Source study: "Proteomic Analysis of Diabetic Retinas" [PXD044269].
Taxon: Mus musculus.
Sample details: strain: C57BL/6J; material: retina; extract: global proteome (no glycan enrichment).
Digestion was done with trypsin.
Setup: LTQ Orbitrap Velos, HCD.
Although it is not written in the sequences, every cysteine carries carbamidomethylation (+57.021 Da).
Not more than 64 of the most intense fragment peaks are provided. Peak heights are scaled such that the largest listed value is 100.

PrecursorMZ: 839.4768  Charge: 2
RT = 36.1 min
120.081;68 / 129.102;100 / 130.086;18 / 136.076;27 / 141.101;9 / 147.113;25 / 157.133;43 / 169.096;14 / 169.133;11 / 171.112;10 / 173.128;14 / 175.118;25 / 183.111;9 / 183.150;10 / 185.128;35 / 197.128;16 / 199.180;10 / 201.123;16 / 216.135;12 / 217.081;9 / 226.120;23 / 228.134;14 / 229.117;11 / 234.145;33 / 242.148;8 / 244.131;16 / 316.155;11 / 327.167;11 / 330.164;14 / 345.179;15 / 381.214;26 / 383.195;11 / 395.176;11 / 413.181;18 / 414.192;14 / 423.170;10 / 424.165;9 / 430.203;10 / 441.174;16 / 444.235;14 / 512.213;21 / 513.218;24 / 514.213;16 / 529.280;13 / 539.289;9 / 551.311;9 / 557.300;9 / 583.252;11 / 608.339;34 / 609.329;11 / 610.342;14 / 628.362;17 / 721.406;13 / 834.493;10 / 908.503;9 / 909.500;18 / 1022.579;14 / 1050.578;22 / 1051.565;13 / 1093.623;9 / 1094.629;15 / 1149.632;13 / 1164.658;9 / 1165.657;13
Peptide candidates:
1. ALTDKVTDLLGGLFSK (99%)
PTMs: none
Molecular formula: C76H128N18O24
Calculated monoisotopic mass: 1676.9349 Da
Explained intensity: 45%
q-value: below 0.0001
Source protein: Mitochondrial import inner membrane translocase subunit TIM44 (Timm44, O35857)
Protein positions: 278-293
Order not fixed by the main ion series: A1-L2, T3-K5, T7-D8, G12-L13
Ion assignments: 147.113: y1; 234.145: y2; 381.214: y3; 551.311: y5; 608.339: y6; 834.493: y8; 1050.578: y10; 1149.632: y11; 185.128: b2; 628.362: b6; 129.102: y1-H2O; 130.086: y1-NH3; 216.135: y2-H2O; 383.195: b4-H2O; 157.133: a2; 228.134: internal LGG; 330.164: internal LTD; 120.081: immonium F